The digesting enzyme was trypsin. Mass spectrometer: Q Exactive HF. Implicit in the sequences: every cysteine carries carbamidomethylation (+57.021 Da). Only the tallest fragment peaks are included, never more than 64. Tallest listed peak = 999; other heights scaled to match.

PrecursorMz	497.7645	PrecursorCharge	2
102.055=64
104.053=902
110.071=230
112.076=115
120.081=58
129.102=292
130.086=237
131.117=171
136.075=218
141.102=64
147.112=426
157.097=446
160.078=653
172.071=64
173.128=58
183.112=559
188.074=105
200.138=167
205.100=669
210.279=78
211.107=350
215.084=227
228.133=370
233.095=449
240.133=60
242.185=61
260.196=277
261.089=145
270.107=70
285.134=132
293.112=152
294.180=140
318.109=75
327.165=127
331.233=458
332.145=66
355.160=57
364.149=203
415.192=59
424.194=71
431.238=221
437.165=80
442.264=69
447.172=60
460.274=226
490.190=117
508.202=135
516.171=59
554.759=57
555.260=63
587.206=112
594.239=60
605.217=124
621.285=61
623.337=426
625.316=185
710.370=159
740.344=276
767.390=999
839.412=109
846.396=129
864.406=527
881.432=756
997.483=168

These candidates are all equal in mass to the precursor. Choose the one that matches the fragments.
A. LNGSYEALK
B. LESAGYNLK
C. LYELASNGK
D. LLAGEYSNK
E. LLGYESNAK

LNGSYEALK (A). Matched b and y ions: 9 for A, 4 for B, 2 for C, 2 for D and 2 for E.

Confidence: 99%
Fragment assignments:
147.112 → y_1
260.196 → y_2
331.233 → y_3
460.274 → y_4
623.337 → y_5
710.370 → y_6
767.390 → y_7
881.432 → y_8
228.133 → b_2
129.102 → y_1-H2O
130.086 → y_1-NH3
242.185 → y_2-H2O
442.264 → y_4-H2O
864.406 → y_8-NH3
211.107 → b_2-NH3
355.160 → b_4-NH3
200.138 → a_2
172.071 → internal NG
293.112 → internal YE
364.149 → internal YEA
437.165 → internal GSYE
102.055 → immonium E
136.075 → immonium Y